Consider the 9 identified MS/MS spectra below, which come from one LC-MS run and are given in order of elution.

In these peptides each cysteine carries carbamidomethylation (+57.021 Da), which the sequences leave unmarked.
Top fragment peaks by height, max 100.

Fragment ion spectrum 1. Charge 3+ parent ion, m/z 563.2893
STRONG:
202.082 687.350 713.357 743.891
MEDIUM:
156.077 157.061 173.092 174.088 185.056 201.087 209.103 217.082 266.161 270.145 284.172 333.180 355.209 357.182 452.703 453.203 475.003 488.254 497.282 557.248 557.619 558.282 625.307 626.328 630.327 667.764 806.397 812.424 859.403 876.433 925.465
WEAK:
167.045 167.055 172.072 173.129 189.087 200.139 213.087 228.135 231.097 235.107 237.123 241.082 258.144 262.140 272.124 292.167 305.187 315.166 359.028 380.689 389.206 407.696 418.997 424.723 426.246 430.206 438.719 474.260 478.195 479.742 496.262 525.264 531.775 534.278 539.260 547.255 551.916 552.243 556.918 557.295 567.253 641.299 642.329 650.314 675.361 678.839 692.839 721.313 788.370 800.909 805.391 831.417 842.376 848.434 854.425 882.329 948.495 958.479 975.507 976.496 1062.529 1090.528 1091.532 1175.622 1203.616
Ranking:
1. SNLNGRYAVSEAAAHK - 99%
PTMs: none
Explained intensity: 62%
Backbone bonds with an ion: 13 of 15
Fragment ions: NG internal = 172.07, EA-CO internal = 173.09, a_2 = 174.09, b_2-NH3 = 185.06, SE-CO internal = 189.09, NL-CO internal = 200.14, EA internal = 201.09, b_2 = 202.08, AH internal = 209.10, SE internal = 217.08, NL internal = 228.14, YA internal = 235.11, AVS internal = 258.14, y_2-H2O = 266.16, EAA internal = 272.12, y_2 = 284.17, b_3 = 315.17, y_3 = 355.21, y_7++ = 357.18, y_4 = 426.25, b_8-NH3++ = 430.21, b_8++ = 438.72, b_9-NH3++ = 479.74, b_9++ = 488.25, y_14+++ = 496.26, y_5 = 497.28, b_10++ = 531.78, y_15+++ = 534.28, b_6-NH3 = 625.31, y_6 = 626.33, y_12++ = 630.33, b_6 = 642.33, y_13-NH3++ = 678.84, y_13++ = 687.35, y_7 = 713.36, y_14++ = 743.89, b_7-NH3 = 788.37, y_15++ = 800.91, b_7 = 805.39, y_8 = 812.42, a_8 = 848.43, b_8-NH3 = 859.40, b_8 = 876.43, b_9-NH3 = 958.48, b_9 = 975.51, b_10 = 1062.53

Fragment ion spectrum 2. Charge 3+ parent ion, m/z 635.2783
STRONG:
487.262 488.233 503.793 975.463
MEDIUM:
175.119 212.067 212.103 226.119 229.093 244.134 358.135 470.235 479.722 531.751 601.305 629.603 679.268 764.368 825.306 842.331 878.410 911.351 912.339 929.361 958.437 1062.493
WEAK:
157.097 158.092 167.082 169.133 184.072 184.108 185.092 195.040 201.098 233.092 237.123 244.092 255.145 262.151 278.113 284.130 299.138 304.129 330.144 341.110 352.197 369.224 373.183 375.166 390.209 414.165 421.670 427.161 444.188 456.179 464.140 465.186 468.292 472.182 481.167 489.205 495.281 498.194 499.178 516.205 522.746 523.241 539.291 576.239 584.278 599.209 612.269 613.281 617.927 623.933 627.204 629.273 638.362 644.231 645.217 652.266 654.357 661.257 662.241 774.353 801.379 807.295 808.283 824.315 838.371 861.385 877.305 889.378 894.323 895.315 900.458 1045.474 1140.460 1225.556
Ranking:
1. NNEGTYYSPNYNPQSR - 99%
PTMs: none
Explained intensity: 75%
Backbone bonds with an ion: 13 of 15
Fragment ions: SP-CO internal = 157.10, y_1-NH3 = 158.09, SP-H2O internal = 167.08, y_1 = 175.12, PN-CO internal = 184.11, SP internal = 185.09, a_2 = 201.10, b_2-NH3 = 212.07, PN internal = 212.10, PQ internal = 226.12, b_2 = 229.09, NE internal = 244.09, y_4++ = 244.13, y_2 = 262.15, NY internal = 278.11, a_3 = 330.14, b_3-NH3 = 341.11, b_3 = 358.14, y_3-NH3 = 373.18, PNY internal = 375.17, y_3 = 390.21, YYS internal = 414.17, y_4-NH3 = 470.24, y_8-NH3++ = 479.72, y_4 = 487.26, y_8++ = 488.23, PNYN internal = 489.21, b_5-H2O = 498.19, b_5-NH3 = 499.18, b_5 = 516.21, y_9-H2O++ = 522.75, y_9-NH3++ = 523.24, y_9++ = 531.75, y_5-NH3 = 584.28, y_5 = 601.31, y_10++ = 613.28, prec-H2O+++ = 629.27, prec-NH3+++ = 629.60, b_6-H2O = 661.26, b_6-NH3 = 662.24, b_6 = 679.27, y_6 = 764.37, b_7-H2O = 824.32, b_7-NH3 = 825.31, y_14++ = 838.37, b_7 = 842.33, y_7-NH3 = 861.39, y_7 = 878.41, b_8-H2O = 911.35, b_8-NH3 = 912.34, b_8 = 929.36, y_8-NH3 = 958.44, y_8 = 975.46, y_9-NH3 = 1045.47, y_9 = 1062.49, b_10 = 1140.46, y_10 = 1225.56
Likely co-fragmented peptide: FDPVRGEVPPR [z=2] - y_3 = 369.22, y_4 = 468.29, y_6 = 654.36, b_8 = 900.46

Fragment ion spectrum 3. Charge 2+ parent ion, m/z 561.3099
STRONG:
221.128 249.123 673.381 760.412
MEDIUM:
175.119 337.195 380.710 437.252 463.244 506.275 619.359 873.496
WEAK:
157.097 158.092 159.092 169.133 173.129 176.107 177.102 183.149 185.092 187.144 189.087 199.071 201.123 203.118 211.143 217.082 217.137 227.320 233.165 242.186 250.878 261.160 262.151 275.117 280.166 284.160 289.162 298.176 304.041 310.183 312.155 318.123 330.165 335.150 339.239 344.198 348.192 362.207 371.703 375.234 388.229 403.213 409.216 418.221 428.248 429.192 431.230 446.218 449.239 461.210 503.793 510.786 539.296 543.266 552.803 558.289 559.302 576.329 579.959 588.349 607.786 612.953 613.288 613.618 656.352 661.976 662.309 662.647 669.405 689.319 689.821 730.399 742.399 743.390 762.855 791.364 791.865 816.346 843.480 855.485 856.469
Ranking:
1. TFISPIKCR - 99%
PTMs: only the fixed ones
Explained intensity: 75%
Backbone bonds with an ion: 8 of 8
Fragment ions: SP-CO internal = 157.10, y_1-NH3 = 158.09, IS-CO internal = 173.13, y_1 = 175.12, PI-CO internal = 183.15, SP internal = 185.09, IS internal = 201.12, PI internal = 211.14, a_2 = 221.13, FI-CO internal = 233.17, IK internal = 242.19, b_2 = 249.12, FI internal = 261.16, ISP-H2O internal = 280.17, ISP internal = 298.18, y_2-NH3 = 318.12, y_2 = 335.15, y_5++ = 337.20, PIK internal = 339.24, b_3-H2O = 344.20, FIS internal = 348.19, b_3 = 362.21, y_6-H2O++ = 371.70, y_6++ = 380.71, y_7-H2O++ = 428.25, b_4-H2O = 431.23, y_7++ = 437.25, y_3-NH3 = 446.22, b_4 = 449.24, y_3 = 463.24, y_8++ = 510.79, y_4-NH3 = 559.30, y_4 = 576.33, y_5-NH3 = 656.35, y_5 = 673.38, y_6-H2O = 742.40, y_6-NH3 = 743.39, y_6 = 760.41, y_7-H2O = 855.49, y_7-NH3 = 856.47, y_7 = 873.50

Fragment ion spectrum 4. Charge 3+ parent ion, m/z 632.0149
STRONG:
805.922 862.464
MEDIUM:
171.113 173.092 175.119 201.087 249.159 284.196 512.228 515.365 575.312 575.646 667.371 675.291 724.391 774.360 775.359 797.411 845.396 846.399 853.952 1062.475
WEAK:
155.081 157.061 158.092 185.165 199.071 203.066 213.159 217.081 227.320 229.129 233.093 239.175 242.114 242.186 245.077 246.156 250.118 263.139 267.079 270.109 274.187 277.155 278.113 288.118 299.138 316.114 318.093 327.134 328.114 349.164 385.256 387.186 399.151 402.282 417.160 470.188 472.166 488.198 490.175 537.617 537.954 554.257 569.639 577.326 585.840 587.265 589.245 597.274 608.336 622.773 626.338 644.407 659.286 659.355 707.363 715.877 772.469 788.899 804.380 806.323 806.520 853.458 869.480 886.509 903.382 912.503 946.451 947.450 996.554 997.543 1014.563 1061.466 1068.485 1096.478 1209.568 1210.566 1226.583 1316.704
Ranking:
1. AVLYNYRQNQELKVR - 99%
PTMs: none
Explained intensity: 61%
Backbone bonds with an ion: 14 of 14
Fragment ions: y_1-NH3 = 158.09, b_2 = 171.11, y_1 = 175.12, VL-CO internal = 185.17, VL internal = 213.16, LK internal = 242.19, LY-CO internal = 249.16, YN-CO internal = 250.12, y_2 = 274.19, LY internal = 277.16, YN internal = 278.11, b_3 = 284.20, y_3-NH3 = 385.26, y_3 = 402.28, y_4 = 515.37, y_12+++ = 537.62, y_12+++ isotope = 537.95, LYNY internal = 554.26, y_13+++ = 575.31, y_13+++ isotope = 575.65, y_9-NH3++ = 577.33, y_9++ = 585.84, YNYR internal = 597.27, y_14+++ = 608.34, prec-NH3+++ = 626.34, y_5 = 644.41, y_10++ = 667.37, y_11-NH3++ = 715.88, y_11++ = 724.39, y_6 = 772.47, y_12-NH3++ = 797.41, y_12++ = 805.92, y_13-H2O++ = 853.46, y_13-NH3++ = 853.95, y_13++ = 862.46, y_7-NH3 = 869.48, y_7 = 886.51, y_8-H2O = 996.55, y_8-NH3 = 997.54, y_8 = 1014.56, y_10-NH3 = 1316.70

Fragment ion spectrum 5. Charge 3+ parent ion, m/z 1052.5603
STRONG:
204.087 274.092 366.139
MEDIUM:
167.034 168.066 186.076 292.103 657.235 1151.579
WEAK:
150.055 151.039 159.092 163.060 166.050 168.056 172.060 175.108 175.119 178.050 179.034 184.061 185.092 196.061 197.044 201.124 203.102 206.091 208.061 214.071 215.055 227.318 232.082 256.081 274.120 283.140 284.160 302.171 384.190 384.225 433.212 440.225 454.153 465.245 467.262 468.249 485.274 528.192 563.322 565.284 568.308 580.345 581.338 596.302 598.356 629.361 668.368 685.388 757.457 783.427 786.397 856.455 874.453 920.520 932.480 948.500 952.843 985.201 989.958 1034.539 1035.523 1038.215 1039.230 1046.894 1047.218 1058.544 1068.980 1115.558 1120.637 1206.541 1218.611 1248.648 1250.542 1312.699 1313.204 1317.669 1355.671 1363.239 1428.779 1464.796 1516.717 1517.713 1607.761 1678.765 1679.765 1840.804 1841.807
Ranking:
1. TTVMVKNEDSLVFVQTDKSIYKPGQTVK - 90%
PTMs: none
Explained intensity: 8%
Backbone bonds with an ion: 12 of 27
Fragment ions: a_2 = 175.11, b_2-H2O = 185.09, b_2 = 203.10, b_3-H2O = 284.16, b_3 = 302.17, b_4 = 433.21, y_6 = 629.36, y_7 = 757.46, y_8 = 920.52, y_26+++ = 985.20, prec-NH3+++ = 1046.89, y_10 = 1120.64, b_11 = 1218.61, y_22++ = 1248.65, b_23++ = 1312.70, b_23++ isotope = 1313.20, b_12 = 1317.67, y_13 = 1464.80

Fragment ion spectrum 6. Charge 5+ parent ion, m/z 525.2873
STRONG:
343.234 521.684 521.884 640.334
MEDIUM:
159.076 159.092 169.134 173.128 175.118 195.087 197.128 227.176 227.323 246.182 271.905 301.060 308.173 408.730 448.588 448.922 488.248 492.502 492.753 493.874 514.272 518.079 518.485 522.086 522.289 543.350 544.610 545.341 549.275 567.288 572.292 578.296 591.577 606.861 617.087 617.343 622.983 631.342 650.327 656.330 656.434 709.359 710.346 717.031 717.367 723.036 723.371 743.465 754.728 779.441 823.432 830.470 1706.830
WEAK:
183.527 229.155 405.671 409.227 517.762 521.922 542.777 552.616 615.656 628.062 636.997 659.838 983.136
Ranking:
1. TGTHGLLVKQEDMKGHFSISIPVK - 99%
PTMs: none
Explained intensity: 59%
Backbone bonds with an ion: 12 of 23
Fragment ions: b_2 = 159.08, PV-CO internal = 169.13, HG internal = 195.09, PV internal = 197.13, LL internal = 227.18, y_2-NH3 = 229.16, y_2 = 246.18, HGL internal = 308.17, y_3 = 343.23, y_12+++ = 448.59, y_12+++ isotope = 448.92, prec-H2O^5 = 521.68, prec-NH3^5 = 521.88, prec-NH3^5 isotope = 522.09, prec-NH3^5 2nd isotope = 522.29, y_5 = 543.35, b_6-H2O = 549.28, b_6 = 567.29, b_16+++ = 578.30, y_11++ = 606.86, b_12++ = 640.33, b_18+++ = 656.33, y_6 = 656.43, b_20+++ = 723.04, b_20+++ isotope = 723.37, y_7 = 743.47, b_8 = 779.44

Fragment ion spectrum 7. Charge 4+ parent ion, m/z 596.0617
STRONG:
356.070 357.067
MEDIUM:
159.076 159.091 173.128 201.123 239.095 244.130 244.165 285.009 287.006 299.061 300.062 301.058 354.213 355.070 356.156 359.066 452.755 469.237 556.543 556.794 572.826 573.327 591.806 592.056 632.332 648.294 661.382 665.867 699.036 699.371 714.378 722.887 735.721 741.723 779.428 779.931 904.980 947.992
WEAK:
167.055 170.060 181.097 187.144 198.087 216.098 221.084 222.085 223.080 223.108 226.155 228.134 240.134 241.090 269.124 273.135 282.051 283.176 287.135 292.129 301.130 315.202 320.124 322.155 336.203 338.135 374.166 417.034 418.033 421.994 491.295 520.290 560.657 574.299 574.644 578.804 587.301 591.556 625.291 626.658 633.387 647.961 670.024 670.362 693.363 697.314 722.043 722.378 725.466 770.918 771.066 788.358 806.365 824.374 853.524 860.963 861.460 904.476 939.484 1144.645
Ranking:
1. ASQSISSYLNWYQQKPGKAPK - 99%
PTMs: none
Explained intensity: 47%
Backbone bonds with an ion: 15 of 20
Fragment ions: b_2 = 159.08, imm W = 159.09, y_2-H2O = 226.16, y_2 = 244.17, b_3-H2O = 269.12, KPG internal = 283.18, b_3 = 287.14, y_3 = 315.20, SSY-H2O internal = 320.12, SSY internal = 338.14, QKP internal = 354.21, b_4-H2O = 356.16, b_4 = 374.17, b_5-H2O = 469.24, y_9++ = 491.30, y_19++++ = 556.54, y_19++++ isotope = 556.79, y_10++ = 572.83, y_10++ isotope = 573.33, prec-H2O++++ = 591.56, prec-NH3++++ = 591.81, prec-NH3++++ isotope = 592.06, y_16+++ = 632.33, y_11++ = 665.87, y_17+++ = 670.02, y_17+++ isotope = 670.36, y_18+++ = 699.04, y_18+++ isotope = 699.37, y_12-NH3++ = 714.38, y_12++ = 722.89, y_7 = 725.47, y_19+++ = 741.72, y_13-NH3++ = 770.92, y_13++ = 779.43, y_13++ isotope = 779.93, b_8-H2O = 806.37, b_8 = 824.37, y_8 = 853.52, y_14++ = 860.96, y_14++ isotope = 861.46, y_15++ = 904.48, y_15++ isotope = 904.98, y_16-NH3++ = 939.48, y_16++ = 947.99, y_10 = 1144.65

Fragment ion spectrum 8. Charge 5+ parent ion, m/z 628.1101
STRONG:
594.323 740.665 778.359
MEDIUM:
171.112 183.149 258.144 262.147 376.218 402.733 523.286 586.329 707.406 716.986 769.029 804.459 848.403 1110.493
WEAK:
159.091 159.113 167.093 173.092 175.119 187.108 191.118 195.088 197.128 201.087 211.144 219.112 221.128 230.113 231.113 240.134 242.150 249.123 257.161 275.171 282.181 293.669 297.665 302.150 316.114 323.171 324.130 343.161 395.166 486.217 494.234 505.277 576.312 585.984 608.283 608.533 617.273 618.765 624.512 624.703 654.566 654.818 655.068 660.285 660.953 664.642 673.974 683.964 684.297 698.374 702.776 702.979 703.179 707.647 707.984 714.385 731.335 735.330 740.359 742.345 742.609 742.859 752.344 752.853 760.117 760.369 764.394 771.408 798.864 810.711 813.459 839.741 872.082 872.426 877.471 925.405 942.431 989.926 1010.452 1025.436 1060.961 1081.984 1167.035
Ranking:
1. VAAEDWKKGDTFSCMVGHEALPLAFTQK - 90%
PTMs: only the fixed ones
Explained intensity: 75%
Backbone bonds with an ion: 13 of 27
Fragment ions: imm W = 159.09, GH-CO internal = 167.09, b_2 = 171.11, AE-CO internal = 173.09, LP-CO internal = 183.15, AF-CO internal = 191.12, GH internal = 195.09, AE internal = 201.09, LP internal = 211.14, AF internal = 219.11, TF-CO internal = 221.13, TQ internal = 230.11, TF-H2O internal = 231.11, b_3 = 242.15, TF internal = 249.12, y_2-H2O = 257.16, y_2-NH3 = 258.14, y_4++ = 262.15, y_2 = 275.17, ALP internal = 282.18, y_5++ = 297.67, AED internal = 316.11, GHE internal = 324.13, y_3 = 376.22, GHEA internal = 395.17, y_7++ = 402.73, b_5 = 486.22, y_4-H2O = 505.28, y_4 = 523.29, y_5-H2O = 576.31, y_5 = 594.32, prec-H2O^5 = 624.51, prec-NH3^5 = 624.70, b_18+++ = 673.97, y_6 = 707.41, b_19+++ = 716.99, b_20+++ = 740.67, y_14++ = 771.41, b_21+++ = 778.36, y_7 = 804.46, b_22+++ = 810.71, b_23+++ = 848.40, b_24+++ = 872.08, b_18++ = 1010.45, b_20++ = 1110.49, b_21++ = 1167.04

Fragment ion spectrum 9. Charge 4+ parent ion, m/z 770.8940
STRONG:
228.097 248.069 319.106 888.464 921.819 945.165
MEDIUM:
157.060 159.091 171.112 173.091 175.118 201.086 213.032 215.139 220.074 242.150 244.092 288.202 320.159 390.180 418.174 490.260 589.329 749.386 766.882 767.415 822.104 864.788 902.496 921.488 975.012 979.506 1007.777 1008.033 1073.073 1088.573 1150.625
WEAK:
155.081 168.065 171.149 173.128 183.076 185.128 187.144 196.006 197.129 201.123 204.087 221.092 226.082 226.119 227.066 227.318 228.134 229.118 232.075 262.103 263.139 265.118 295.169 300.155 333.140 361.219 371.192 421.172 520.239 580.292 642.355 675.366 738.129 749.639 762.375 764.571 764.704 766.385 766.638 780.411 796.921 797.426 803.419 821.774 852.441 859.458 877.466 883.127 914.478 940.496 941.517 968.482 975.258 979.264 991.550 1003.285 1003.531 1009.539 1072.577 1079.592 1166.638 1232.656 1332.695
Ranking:
1. SCAVAEYGVYVKVTSIQHWVQKTIAEN - 99%
PTMs: only the fixed ones
Explained intensity: 63%
Backbone bonds with an ion: 15 of 26
Fragment ions: imm W = 159.09, AV internal = 171.11, AE-CO internal = 173.09, VT-CO internal = 173.13, AE-H2O internal = 183.08, IA internal = 185.13, TI-CO internal = 187.14, TI-H2O internal = 197.13, AE internal = 201.09, VT internal = 201.12, TI internal = 215.14, a_2 = 220.07, YG internal = 221.09, VQ internal = 228.13, CA internal = 232.08, IQ internal = 242.15, y_2-H2O = 244.09, b_2 = 248.07, y_2 = 262.10, VY internal = 263.14, VAE internal = 300.16, b_3 = 319.11, YGV internal = 320.16, y_3 = 333.14, AVAE internal = 371.19, a_4 = 390.18, b_4 = 418.17, AEYG internal = 421.17, y_6 = 675.37, prec-H2O++++ = 766.39, prec-NH3++++ = 766.64, prec-NH3++++ isotope = 766.88, y_20+++ = 767.42, y_7 = 803.42, y_21+++ = 821.77, y_21+++ isotope = 822.10, y_22+++ = 864.79, y_15++ = 877.47, y_23+++ = 888.46, y_8 = 902.50, y_24+++ = 921.49, y_24+++ isotope = 921.82, b_25+++ = 940.50, y_16++ = 941.52, y_25+++ = 945.17, y_18++ = 1072.58, y_18++ isotope = 1073.07, y_9 = 1088.57, y_20++ = 1150.63

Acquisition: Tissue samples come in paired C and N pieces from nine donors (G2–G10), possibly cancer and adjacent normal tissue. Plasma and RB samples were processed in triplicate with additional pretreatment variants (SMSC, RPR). Experimental condition: material: plasma. Proteolysis was carried out with trypsin. The fragmentation method was HCD.